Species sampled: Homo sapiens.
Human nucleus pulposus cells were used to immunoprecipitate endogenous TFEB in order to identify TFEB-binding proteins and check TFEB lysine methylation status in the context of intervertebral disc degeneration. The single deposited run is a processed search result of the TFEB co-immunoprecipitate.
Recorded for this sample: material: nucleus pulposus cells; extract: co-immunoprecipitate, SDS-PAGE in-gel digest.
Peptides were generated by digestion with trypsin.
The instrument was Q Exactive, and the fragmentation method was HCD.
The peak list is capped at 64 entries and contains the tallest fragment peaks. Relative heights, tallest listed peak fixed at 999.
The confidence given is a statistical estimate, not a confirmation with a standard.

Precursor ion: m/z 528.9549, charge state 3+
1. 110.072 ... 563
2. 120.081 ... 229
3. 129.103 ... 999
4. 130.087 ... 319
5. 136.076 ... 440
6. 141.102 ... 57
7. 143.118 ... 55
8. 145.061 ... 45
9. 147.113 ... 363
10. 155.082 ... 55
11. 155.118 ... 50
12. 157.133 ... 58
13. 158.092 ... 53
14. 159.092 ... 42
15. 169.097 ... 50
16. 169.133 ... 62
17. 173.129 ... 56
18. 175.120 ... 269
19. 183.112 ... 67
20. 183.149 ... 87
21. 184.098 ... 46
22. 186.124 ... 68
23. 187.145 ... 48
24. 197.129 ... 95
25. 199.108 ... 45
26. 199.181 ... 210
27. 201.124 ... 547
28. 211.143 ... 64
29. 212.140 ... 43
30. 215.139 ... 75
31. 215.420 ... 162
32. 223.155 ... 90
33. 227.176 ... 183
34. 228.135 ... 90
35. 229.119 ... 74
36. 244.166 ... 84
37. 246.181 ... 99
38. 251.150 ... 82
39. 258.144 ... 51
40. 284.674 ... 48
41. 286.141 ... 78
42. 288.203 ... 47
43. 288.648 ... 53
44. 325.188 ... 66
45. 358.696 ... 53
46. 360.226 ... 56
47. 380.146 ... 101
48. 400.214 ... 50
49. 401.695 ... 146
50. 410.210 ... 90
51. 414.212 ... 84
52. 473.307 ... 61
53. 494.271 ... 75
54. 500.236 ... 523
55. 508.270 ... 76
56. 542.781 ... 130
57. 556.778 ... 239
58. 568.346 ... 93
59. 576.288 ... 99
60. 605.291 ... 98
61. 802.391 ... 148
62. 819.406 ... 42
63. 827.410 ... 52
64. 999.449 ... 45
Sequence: HLREYQD(cam)LLNVK
Chance of being right: 0.80
Other candidates: HLRE(cam)YQDLLNVK (0.10)
Neutral mass: 1583.843 Da
Labelled peaks, taking the likeliest candidate: 110.072 (imm(H)) | 129.103 (y1-H2O) | 130.087 (y1-NH3) | 136.076 (imm(Y)) | 147.113 (y1) | 223.155 (a2) | 246.181 (y2) | 251.150 (b2) | 360.226 (y3) | 414.212 (b6²⁺) | 473.307 (y4) | 500.236 (b7²⁺) | 556.778 (b8²⁺) | 827.410 (b6)